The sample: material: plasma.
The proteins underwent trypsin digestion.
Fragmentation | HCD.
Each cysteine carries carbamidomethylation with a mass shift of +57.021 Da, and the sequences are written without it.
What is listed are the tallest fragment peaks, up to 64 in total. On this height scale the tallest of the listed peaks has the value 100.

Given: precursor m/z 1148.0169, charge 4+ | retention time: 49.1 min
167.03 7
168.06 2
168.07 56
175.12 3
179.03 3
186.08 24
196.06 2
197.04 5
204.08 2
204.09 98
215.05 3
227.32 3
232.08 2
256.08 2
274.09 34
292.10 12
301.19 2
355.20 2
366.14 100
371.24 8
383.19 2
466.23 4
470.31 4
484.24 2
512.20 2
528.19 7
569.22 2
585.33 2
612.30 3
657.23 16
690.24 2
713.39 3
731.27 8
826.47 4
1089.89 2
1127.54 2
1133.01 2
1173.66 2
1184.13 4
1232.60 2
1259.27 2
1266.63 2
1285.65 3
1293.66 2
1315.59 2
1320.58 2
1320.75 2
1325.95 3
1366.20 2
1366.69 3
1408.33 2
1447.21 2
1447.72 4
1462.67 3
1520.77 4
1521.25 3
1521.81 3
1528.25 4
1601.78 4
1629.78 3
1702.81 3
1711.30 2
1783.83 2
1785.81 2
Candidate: VSN[Glycan:HexNAc5Hex6Fuc1NeuAc1]QTLSLFFTVLQDVPVR selected as M+1
Estimated confidence: 90%
Chemical formula: C192H311N31O96; Explained intensity: 77%; Bonds covered: 7 of 18; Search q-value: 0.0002
Peak annotations: y_1 (175.12), y_3 (371.24), y_4 (470.31), y_5 (585.33), y_6 (713.39), y_7 (826.47), y_10 (1173.66), oxonium HexNAc-2H2O (168.07), oxonium HexNAc-H2O (186.08), oxonium HexNAc (204.09), oxonium NeuAc-H2O (274.09), oxonium NeuAc (292.10), oxonium HexHexNAc (366.14), oxonium HexHexNAcFuc (512.20), oxonium Hex2HexNAc (528.19), oxonium HexHexNAcNeuAc (657.23), Y3++ (1366.20), Y4++ (1447.21), Y5++ (1528.25), Y3++ M+1 (1366.69), Y4++ M+1 (1447.72)